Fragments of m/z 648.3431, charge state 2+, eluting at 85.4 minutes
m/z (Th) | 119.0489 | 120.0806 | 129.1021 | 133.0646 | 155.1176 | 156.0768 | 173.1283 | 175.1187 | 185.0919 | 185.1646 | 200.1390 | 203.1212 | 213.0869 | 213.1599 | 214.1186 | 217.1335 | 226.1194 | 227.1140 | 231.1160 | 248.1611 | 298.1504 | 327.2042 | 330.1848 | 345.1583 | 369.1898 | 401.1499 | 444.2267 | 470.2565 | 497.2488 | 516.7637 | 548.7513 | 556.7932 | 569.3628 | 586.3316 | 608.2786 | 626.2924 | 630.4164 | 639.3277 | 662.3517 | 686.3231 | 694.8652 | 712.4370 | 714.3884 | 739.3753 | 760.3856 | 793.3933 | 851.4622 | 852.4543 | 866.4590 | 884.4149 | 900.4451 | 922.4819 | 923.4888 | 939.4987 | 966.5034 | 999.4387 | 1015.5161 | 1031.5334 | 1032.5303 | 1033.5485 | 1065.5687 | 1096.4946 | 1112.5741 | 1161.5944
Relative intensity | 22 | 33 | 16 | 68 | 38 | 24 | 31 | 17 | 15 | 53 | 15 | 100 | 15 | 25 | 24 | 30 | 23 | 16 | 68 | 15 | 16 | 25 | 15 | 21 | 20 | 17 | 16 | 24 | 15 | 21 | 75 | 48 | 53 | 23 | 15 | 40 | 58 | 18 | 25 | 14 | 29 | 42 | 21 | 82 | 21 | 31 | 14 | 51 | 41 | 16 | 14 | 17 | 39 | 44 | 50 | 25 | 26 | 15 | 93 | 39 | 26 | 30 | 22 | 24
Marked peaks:
* 203.1212 = a(2)
* 739.3753 = y(7)
* 231.1160 = b(2)
* 852.4543 = y(8)
* 966.5034 = y(9)
* 626.2924 = y(6)
* 1065.5687 = y(10)
* 327.2042 = int. VNI
* 156.0768 = y(1)
* 214.1186 = int. AAA
* 345.1583 = int. MVN
* 369.1898 = y(4)
* 639.3277 = p-H2O++
* 444.2267 = b(4)
* 227.1140 = y(2)
* 298.1504 = y(3)
* 608.2786 = y(6)-H2O
* 497.2488 = y(5)
* 330.1848 = b(3)
Proposed peptide: VMVNIIEQAAAH (prob. 99%)
Modifications: none
Precursor error: +1.0 ppm
Backbone bonds with an ion: 10 of 11
From protein: Possible N-acyl-L-amino acid amidohydrolase AmiA1 (N-acyl-L-amino acid aminohydrolase) (amiA1, L7N663)
Organism: Mycobacterium tuberculosis
Neutral mass: 1294.672 Da
Stretches of unproven order: V1-M2

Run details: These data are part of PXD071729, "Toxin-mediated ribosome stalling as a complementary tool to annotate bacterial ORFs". Sample organism: Mycobacterium tuberculosis H37Rv. Protein cleavage by trypsin. Instrument for these spectra: Orbitrap Eclipse.